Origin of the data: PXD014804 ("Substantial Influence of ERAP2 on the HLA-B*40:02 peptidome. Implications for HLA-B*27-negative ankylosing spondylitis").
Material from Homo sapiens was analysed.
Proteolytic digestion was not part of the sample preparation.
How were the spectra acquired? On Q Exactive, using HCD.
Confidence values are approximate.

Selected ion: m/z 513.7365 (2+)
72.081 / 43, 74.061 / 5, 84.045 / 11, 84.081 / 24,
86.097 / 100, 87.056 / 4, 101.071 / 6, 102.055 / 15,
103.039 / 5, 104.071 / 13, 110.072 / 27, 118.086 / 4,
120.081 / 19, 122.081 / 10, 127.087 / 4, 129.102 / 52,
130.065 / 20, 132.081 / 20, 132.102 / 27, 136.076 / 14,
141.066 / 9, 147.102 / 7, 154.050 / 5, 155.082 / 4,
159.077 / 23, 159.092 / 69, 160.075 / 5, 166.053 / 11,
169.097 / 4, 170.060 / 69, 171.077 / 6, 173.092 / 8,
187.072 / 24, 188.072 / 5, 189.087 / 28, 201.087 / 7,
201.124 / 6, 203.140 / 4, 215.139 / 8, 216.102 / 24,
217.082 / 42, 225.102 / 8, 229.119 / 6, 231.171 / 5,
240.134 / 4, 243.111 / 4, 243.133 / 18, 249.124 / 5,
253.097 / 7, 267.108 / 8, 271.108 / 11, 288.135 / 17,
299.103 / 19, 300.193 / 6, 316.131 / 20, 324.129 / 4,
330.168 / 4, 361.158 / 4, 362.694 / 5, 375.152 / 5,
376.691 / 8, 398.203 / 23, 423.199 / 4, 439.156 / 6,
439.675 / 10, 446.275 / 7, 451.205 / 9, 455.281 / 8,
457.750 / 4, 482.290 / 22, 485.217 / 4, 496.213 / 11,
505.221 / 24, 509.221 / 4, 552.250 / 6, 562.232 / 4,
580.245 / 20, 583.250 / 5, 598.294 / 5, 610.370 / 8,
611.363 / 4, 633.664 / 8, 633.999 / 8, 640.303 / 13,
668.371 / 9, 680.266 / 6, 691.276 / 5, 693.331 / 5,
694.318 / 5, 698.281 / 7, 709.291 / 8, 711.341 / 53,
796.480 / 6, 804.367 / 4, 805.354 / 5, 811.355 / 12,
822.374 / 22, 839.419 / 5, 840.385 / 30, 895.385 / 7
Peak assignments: 84.045: E-H2O immonium, 86.097: L/I immonium, 87.056: N immonium, 101.071: Q immonium, 102.055: E immonium, 110.072: H immonium, 132.102: y1, 159.092: W immonium, 243.133: y2-H2O, 288.135: a2, 316.131: b2, 375.152: b6-NH3 2+, 398.203: y3, 439.675: b7-NH3 2+, 451.205: int(ANQH), 505.221: precursor-NH3 2+, 640.303: y5, 693.331: y6-H2O, 694.318: y6-NH3, 711.341: y6, 822.374: y7-H2O, 840.385: y7
Call: WEANQHEL (99%)
Modified residues: none
Molecular formula: C45H63N13O15
Calculated monoisotopic mass: 1025.4567 Da
Intensity explained: 38%
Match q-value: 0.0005
Protein match: Major histocompatibility complex class I-related protein 1 (MR1, Q95460)
Protein positions: 165-172
Taxon: Homo sapiens
Stretches of unproven order: N4-Q5, H6-E7